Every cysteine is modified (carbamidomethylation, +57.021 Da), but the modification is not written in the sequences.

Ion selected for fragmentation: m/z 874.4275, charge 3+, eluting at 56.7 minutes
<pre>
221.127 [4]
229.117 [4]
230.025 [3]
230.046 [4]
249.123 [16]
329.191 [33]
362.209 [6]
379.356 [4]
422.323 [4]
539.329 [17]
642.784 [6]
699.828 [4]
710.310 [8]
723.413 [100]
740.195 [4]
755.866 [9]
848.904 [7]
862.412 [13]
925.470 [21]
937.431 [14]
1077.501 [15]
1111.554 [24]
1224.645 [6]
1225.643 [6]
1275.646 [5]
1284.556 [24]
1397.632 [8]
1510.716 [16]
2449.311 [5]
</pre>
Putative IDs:
- DREPPDGGLMTDLLWSDPSPLPGR 0.90
PTMs: none
Monoisotopic mass: 2620.2592 Da
Error: +0.6 ppm
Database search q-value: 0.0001
From protein: Serine/threonine-protein phosphatase T (TGGT1_312200, S7UTT9)
Observed mass: 2620.261 Da
Fragment matches:
* 723.413 = y7
* 329.191 = y3
* 1111.554 = y10
* 1284.556 = b12
* 925.470 = y9
* 539.329 = y5
* 1510.716 = b14
* 937.431 = b9
* 755.866 = b14++
* 1397.632 = b13
* 710.310 = b6
* 848.904 = b15++
* 1225.643 = y11 13C
* 642.784 = b12++
* 362.209 = y7++
* 1224.645 = y11
* 229.117 = int DL

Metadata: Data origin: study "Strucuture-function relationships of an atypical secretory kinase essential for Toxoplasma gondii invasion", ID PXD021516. Sample source (organism): Toxoplasma gondii GT1. For digestion, trypsin was used. Instrument of acquisition: Q Exactive Plus.